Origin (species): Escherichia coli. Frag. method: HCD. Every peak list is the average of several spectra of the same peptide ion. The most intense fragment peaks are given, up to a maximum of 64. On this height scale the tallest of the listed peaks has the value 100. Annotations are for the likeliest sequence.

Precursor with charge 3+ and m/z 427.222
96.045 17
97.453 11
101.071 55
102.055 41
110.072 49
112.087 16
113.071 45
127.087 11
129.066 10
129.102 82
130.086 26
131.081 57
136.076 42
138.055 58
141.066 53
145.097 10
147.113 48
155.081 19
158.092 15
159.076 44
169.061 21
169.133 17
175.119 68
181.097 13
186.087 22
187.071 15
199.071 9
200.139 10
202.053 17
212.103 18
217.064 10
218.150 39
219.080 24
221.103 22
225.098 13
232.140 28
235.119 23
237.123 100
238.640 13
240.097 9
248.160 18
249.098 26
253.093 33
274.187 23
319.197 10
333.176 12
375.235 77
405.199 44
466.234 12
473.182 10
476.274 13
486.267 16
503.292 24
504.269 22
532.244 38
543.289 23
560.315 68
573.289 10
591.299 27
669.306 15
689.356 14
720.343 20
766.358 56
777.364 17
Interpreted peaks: 175.119 -> y1 +R, 274.187 -> y2 +V, 375.235 -> y3 +T, 503.292 -> y4 +Q, 560.315 -> y5 +G, 689.356 -> y6 +E, 249.098 -> b2 +Q[Gln->pyro-Glu]H, 405.199 -> b3 +R, 504.269 -> b4 +V, 591.299 -> b5 +S, 720.343 -> b6 +E, 777.364 -> b7 +G, 158.092 -> y1-NH3, 543.289 -> y5-NH3, 573.289 -> b5-H2O, 221.103 -> a2, 476.274 -> a4, 101.071 -> Imm-Q, 102.055 -> Imm-E, 110.072 -> Imm-H, 112.087 -> Imm-R-NH3
Best match: Q[Gln->pyro-Glu]HRVSEGQTVR
Reliability: very strong, 99%
Modifications: cyclisation to pyroglutamate on Q1
Molecular formula: C52H86N20O18
Calculated mass: 1278.6429 Da
Share of listed intensity explained: 37%
Cleavages seen: 9 of 10
Protein's organism: Escherichia coli
Residues whose order the peaks leave open: Q1-H2